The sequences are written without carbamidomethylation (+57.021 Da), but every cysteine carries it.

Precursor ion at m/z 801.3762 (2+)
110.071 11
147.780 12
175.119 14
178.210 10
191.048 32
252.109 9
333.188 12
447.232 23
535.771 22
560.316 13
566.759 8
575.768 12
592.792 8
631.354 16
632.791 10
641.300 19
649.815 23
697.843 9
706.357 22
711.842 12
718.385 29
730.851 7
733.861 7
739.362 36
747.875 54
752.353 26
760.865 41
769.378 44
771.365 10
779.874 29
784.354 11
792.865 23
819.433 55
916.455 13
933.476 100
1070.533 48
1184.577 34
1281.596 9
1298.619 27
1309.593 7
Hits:
- [Acetyl]-M[Oxidation]IIN[Deamidated]HNTSAINASR isolated at M+1 - fairly high
PTMs: acetylation on the N-terminus, oxidation on M1 and deamidation on N4
Chemical formula: C65H109N21O24S
Calculated mass: 1599.7675 Da
Neutral mass: 1600.738 Da (M+1 peak)
Order taken from the database: M1-N4, A12-S13
Identified fragments: imm(H) at 110.071; y1 at 175.119; internal HN at 252.109; y3 at 333.188; y4 at 447.232; y10²⁺ at 535.771; y5 at 560.316; y6 at 631.354; y7 at 718.385; y8 at 819.433; y9-NH3 at 916.455; y9 at 933.476; y10 at 1070.533

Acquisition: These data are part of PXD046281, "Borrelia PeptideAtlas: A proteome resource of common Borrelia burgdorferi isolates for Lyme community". Species: Borreliella burgdorferi. Sample details: run type: fraction series; strain: B31-5A4; extract: total proteome, high pH reversed-phase fractionation; fraction: fraction 3.